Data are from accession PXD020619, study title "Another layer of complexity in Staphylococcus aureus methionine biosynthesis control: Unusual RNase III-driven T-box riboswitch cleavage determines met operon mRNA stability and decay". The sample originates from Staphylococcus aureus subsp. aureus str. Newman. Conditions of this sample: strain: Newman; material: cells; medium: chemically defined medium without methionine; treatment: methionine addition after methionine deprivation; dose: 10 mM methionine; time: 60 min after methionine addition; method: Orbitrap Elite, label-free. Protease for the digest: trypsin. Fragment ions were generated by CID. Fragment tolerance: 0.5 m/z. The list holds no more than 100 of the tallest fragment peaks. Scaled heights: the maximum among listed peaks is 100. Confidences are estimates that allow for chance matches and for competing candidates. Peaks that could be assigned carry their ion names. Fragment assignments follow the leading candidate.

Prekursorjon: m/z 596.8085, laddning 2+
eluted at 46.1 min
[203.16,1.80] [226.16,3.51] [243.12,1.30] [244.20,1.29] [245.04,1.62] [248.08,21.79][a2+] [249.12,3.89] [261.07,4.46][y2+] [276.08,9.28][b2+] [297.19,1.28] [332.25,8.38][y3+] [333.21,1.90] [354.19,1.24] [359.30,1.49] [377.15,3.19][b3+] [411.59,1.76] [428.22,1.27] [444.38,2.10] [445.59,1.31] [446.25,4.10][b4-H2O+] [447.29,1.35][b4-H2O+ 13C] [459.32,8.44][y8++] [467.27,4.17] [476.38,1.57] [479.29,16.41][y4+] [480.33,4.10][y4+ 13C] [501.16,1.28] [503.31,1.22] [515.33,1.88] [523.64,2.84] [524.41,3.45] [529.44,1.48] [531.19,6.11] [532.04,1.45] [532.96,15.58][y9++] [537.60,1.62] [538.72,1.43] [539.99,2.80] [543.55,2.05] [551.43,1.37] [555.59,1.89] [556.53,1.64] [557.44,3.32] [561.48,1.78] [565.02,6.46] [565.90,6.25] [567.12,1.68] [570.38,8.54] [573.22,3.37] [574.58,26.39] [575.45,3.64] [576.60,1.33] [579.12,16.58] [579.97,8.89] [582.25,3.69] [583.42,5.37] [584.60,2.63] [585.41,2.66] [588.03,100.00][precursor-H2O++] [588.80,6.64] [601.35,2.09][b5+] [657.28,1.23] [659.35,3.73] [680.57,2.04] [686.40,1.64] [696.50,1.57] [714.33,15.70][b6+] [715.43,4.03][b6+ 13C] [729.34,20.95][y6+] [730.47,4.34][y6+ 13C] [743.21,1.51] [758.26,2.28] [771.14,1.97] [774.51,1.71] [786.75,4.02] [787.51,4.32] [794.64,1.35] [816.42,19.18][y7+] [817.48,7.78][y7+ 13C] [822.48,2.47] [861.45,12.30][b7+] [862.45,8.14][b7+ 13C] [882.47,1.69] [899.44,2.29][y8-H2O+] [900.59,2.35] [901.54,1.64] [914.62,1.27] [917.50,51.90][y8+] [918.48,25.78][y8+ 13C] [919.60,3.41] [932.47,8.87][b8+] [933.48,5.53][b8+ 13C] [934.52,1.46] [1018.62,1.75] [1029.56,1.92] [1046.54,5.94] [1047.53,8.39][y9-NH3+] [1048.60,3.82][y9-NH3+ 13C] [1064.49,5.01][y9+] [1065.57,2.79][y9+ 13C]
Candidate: [Carbamidomethyl]-AFTSHLFANK
ID confidence: high
Next best: none close
Formula: C55H81N15O15
Precursor mass error: -1.0 ppm
Explained intensity: 64%
Bond coverage: 8 of 9
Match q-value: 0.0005
Protein match: Large ribosomal subunit protein bL35 (rpmI, A6QHL3)
Precursor neutral mass: 1191.602 Da
Residues whose order the peaks leave open: N9-K10